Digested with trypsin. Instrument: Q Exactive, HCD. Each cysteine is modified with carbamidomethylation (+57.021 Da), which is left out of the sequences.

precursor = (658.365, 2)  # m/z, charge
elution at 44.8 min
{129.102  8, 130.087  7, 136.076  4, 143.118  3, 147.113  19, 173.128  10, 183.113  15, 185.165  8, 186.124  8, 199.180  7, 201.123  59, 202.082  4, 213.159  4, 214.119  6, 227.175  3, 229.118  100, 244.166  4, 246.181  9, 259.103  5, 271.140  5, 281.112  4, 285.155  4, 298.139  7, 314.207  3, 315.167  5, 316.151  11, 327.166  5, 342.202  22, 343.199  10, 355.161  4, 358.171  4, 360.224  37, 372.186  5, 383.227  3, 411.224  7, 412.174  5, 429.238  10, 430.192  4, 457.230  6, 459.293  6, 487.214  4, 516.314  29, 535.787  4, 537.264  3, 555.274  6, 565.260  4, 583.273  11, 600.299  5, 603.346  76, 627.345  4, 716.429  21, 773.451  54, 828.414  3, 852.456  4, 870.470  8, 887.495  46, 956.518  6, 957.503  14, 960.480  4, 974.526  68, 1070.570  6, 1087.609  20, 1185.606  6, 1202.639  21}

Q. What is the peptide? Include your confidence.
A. IDLSNGLSGVNVK (confident)

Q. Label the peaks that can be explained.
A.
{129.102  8 [y1-H2O], 130.087  7 [y1-NH3], 136.076  4 [unknown], 143.118  3 [unknown], 147.113  19 [y1], 173.128  10 [unknown], 183.113  15 [unknown], 185.165  8 [unknown], 186.124  8 [internal VN-CO], 199.180  7 [unknown], 201.123  59 [a2], 202.082  4 [internal SN], 213.159  4 [unknown], 214.119  6 [internal VN], 227.175  3 [unknown], 229.118  100 [b2], 244.166  4 [unknown], 246.181  9 [y2], 259.103  5 [internal SNG], 271.140  5 [internal GVN], 281.112  4 [unknown], 285.155  4 [internal NGL], 298.139  7 [internal DLS-H2O], 314.207  3 [a3], 315.167  5 [internal LSN], 316.151  11 [internal DLS], 327.166  5 [unknown], 342.202  22 [b3], 343.199  10 [y3-NH3], 355.161  4 [unknown], 358.171  4 [internal SGVN], 360.224  37 [y3], 372.186  5 [internal LSNG], 383.227  3 [unknown], 411.224  7 [b4-H2O], 412.174  5 [unknown], 429.238  10 [b4], 430.192  4 [internal DLSN], 457.230  6 [unknown], 459.293  6 [y4], 487.214  4 [unknown], 516.314  29 [y5], 535.787  4 [unknown], 537.264  3 [unknown], 555.274  6 [unknown], 565.260  4 [unknown], 583.273  11 [b6-NH3], 600.299  5 [b6], 603.346  76 [y6], 627.345  4 [unknown], 716.429  21 [y7], 773.451  54 [y8], 828.414  3 [unknown], 852.456  4 [unknown], 870.470  8 [y9-NH3], 887.495  46 [y9], 956.518  6 [unknown], 957.503  14 [y10-NH3], 960.480  4 [unknown], 974.526  68 [y10], 1070.570  6 [unknown], 1087.609  20 [y11], 1185.606  6 [y12-NH3], 1202.639  21 [y12]}

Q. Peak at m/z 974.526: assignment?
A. The peak at m/z 974.526 is the ion y10, which here means the last 10 residues (SNGLSGVNVK), charge 1+.

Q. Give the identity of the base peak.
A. The peak at m/z 229.118 comes from b2, that is, the first 2 residues (ID), charge 1+.